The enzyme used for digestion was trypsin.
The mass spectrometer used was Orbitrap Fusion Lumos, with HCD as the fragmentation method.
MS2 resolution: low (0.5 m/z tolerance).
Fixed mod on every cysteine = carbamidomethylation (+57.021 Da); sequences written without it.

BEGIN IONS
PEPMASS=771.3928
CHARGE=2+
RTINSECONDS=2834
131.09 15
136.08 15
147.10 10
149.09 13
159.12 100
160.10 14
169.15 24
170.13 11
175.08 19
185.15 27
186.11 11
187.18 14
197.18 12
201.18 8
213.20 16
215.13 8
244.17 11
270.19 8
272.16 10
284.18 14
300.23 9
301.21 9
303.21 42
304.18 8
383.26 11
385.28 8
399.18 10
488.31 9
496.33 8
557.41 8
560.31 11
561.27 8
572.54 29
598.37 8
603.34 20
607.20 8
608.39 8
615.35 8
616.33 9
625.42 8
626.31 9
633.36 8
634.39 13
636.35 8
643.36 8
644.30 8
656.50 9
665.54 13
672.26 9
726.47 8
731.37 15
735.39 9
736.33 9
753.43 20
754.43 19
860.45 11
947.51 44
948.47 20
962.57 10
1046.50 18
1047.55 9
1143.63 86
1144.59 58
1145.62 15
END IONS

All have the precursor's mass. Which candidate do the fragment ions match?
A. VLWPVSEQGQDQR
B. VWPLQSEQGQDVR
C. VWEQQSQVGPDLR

A (VLWPVSEQGQDQR). In terms of matched b and y ions, the counts are 13 for A, 4 for B and 3 for C.

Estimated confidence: 99%
Peak annotations: y1 (175.08), y2 (303.21), y5 (603.34), y6 (731.37), y7 (860.45), y8 (947.51), y9 (1046.50), y10 (1143.63), y10^2+ (572.54), y11^2+ (665.54), b2 (213.20), b3 (399.18), b4 (496.33), a2 (185.15), Imm-W (159.12), y8 M+1 (948.47), y9 M+1 (1047.55), y10 M+1 (1144.59)